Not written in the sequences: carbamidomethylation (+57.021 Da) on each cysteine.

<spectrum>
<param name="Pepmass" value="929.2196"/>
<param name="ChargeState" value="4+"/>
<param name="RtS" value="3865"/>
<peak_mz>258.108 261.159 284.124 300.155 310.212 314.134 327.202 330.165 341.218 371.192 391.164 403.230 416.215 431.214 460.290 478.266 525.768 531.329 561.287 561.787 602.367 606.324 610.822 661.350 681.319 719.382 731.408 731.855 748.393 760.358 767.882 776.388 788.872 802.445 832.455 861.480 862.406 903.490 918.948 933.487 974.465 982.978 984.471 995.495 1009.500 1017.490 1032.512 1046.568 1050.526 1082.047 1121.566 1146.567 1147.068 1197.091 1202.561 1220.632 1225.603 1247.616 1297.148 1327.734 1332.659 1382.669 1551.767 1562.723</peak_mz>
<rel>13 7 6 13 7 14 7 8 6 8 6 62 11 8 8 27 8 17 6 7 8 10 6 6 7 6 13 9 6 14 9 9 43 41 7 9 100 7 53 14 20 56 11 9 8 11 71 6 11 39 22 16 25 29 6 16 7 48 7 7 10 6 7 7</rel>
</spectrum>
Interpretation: AKLFAAETAM[Oxidation]AVTTEVVQLFGGYGYIREYDVER (99%)
PTMs: oxidation on M10 | Chemical formula: C168H257N41O52S | Monoisotopic mass: 3712.8447 Da | Precursor mass error: +1.2 ppm | Share of listed intensity explained: 76% | Species: Roseburia intestinalis
Peak identities:
* 261.16 = int. LF
* 327.20 = int. VVQ
* 330.17 = int. TEV
* 341.22 = int. VQL
* 391.16 = int. TAM[Oxidation]A
* 403.23 = y3
* 431.21 = int. VTTE
* 460.29 = b4
* 525.77 = b10++
* 531.33 = b5
* 561.29 = b11++
* 561.79 = b11++ M+1
* 602.37 = b6
* 610.82 = b12++
* 661.35 = b13++
* 681.32 = y5
* 731.41 = b7
* 731.86 = y11++
* 760.36 = y12++
* 767.88 = b15-NH3++
* 776.39 = b15++
* 788.87 = y13++
* 832.46 = b8
* 862.41 = y14++
* 903.49 = b9
* 918.95 = y15++
* 974.47 = y16-NH3++
* 982.98 = y16++
* 1032.51 = y17++
* 1050.53 = b10
* 1082.05 = y18++
* 1121.57 = b11
* 1146.57 = y19++
* 1147.07 = y19++ M+1
* 1197.09 = y20++
* 1220.63 = b12
* 1247.62 = y21++
* 1297.15 = y22++
* 1332.66 = y23++
* 1551.77 = b15

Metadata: Sample origin: Roseburia intestinalis L1-82. Recorded for this sample: strain: L1-82; genome: PRJNA30005; medium: YCFA with 0.5% glucose; time: mid-exponential phase. Peptides were produced with trypsin as the protease. MS2 spectra: HCD, acquired on Q Exactive.